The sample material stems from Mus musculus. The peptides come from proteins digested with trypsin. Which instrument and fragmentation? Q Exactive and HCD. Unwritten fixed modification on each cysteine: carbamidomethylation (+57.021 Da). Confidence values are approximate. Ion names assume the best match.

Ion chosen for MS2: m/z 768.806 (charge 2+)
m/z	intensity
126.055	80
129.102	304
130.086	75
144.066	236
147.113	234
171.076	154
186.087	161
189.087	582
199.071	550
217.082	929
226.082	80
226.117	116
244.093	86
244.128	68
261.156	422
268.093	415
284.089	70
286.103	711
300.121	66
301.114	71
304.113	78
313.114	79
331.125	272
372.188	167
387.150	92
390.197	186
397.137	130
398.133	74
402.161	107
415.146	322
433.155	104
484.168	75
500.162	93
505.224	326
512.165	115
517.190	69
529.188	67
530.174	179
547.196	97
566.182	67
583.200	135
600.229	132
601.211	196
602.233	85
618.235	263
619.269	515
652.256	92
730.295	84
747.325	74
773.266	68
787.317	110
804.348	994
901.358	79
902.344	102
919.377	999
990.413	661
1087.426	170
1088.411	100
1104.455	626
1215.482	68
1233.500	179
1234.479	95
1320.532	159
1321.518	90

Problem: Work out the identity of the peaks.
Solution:
ion	m/z
y1-H2O+	129.102
y1-NH3+	130.086
y1+	147.113
internal NA	186.087
a2+	189.087
b2-H2O+	199.071
b2+	217.082
internal EN-H2O	226.082
internal EN	244.093
y2-NH3+	244.128
y2+	261.156
b3-H2O+	286.103
internal NAD	301.114
b3+	304.113
internal SEN-H2O	313.114
internal SEN	331.125
y3-H2O+	372.188
y3+	390.197
internal SENA	402.161
b4-H2O+	415.146
b4+	433.155
y4+	505.224
b5-H2O+	529.188
b5-NH3+	530.174
b5+	547.196
b6-H2O+	600.229
b6-NH3+	601.211
y5-NH3+	602.233
b6+	618.235
y5+	619.269
y12-NH3++	652.256
y6-NH3+	730.295
y6+	747.325
b8-NH3+	773.266
y7-NH3+	787.317
y7+	804.348
y8-H2O+	901.358
y8-NH3+	902.344
y8+	919.377
y9+	990.413
y10-NH3+	1087.426
y10+	1104.455
y11-H2O+	1215.482
y11+	1233.500
y12+	1320.532

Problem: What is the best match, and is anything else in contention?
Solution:
1. DTSENADGQNDENK | 0.99